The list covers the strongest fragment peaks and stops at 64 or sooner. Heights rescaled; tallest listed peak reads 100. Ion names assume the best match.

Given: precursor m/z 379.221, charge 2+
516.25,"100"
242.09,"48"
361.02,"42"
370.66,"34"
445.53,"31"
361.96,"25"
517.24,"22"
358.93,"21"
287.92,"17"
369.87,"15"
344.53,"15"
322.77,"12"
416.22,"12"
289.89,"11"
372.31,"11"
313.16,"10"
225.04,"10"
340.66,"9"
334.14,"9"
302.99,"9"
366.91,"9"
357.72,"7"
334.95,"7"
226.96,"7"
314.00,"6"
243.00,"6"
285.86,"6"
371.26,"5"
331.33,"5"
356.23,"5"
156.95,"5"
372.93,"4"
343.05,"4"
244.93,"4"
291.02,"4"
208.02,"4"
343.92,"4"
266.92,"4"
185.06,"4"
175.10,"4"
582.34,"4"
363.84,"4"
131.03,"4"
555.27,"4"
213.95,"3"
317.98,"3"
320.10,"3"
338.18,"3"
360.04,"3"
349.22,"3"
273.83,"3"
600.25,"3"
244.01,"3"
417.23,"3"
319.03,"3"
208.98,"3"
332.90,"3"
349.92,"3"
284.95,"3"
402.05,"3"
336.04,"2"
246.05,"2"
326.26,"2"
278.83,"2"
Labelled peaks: 175.10 (y1 +R); 445.53 (y4 +AQA); 516.25 (y5 +A); 322.77 (y6²⁺ +Q); 242.09 (b2 +LQ); 313.16 (b3 +A); 225.04 (b2-NH3); 370.66 (parent-H2O²⁺); 517.24 (y5 isotope)
Peptide call: LQAAQAR
Conf.: 90%
Modified residues: none
Matched intensity: 42%
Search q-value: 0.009
Precursor neutral mass: 756.427 Da

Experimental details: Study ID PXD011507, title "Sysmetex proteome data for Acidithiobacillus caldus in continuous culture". The sample comes from Acidithiobacillus caldus. The peptides come from proteins digested with trypsin. Acquired on LTQ Orbitrap Elite with CID. Fragments were measured at unit resolution, so match them within 0.5 m/z.